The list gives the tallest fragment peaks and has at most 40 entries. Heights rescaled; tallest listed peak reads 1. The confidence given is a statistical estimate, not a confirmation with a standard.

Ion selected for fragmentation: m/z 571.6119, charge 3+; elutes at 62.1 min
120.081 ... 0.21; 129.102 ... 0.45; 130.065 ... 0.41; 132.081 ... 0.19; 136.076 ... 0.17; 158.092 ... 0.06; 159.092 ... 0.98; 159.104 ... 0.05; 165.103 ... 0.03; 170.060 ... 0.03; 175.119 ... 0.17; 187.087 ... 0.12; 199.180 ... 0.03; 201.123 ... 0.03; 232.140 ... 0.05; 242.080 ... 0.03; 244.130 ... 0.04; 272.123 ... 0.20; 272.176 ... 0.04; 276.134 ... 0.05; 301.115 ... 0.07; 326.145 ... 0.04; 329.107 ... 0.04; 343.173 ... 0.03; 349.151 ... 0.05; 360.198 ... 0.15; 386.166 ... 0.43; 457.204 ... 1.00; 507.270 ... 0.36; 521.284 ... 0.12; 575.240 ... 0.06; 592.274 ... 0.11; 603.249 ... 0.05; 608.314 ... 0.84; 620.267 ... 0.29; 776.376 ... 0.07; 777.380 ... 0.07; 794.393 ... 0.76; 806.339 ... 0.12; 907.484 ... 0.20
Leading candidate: (+57.02)-VDNAYWLWTFQGR
Assignment confidence: 70%
Could also be: something else - 30%
Measured neutral mass: 1711.814 Da
Annotated peaks: {"120.081": "Imm-F", "129.102": "a1", "136.076": "Imm-Y", "158.092": "y1-NH3", "159.092": "Imm-W", "175.119": "y1", "232.140": "y2", "244.130": "a2", "272.123": "b2", "276.134": "internal FQ", "301.115": "internal DNA", "343.173": "y3-NH3", "349.151": "internal NAY", "360.198": "y3", "386.166": "b3", "457.204": "b4", "507.270": "y4", "592.274": "a5", "608.314": "y5", "620.267": "b5", "776.376": "y6-H2O", "794.393": "y6", "806.339": "b6", "907.484": "y7"}

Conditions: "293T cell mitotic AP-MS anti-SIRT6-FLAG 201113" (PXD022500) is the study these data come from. Species sampled: Homo sapiens. Sample details: strain: HEK293T; material: cells; treatment: paclitaxel (mitotic arrest); time: mitosis; medium: DMEM with 10% fetal bovine serum; extract: anti-FLAG immunoprecipitation, in-gel digest. The sample was digested using trypsin. Instrument and fragmentation method: Q Exactive HF, HCD.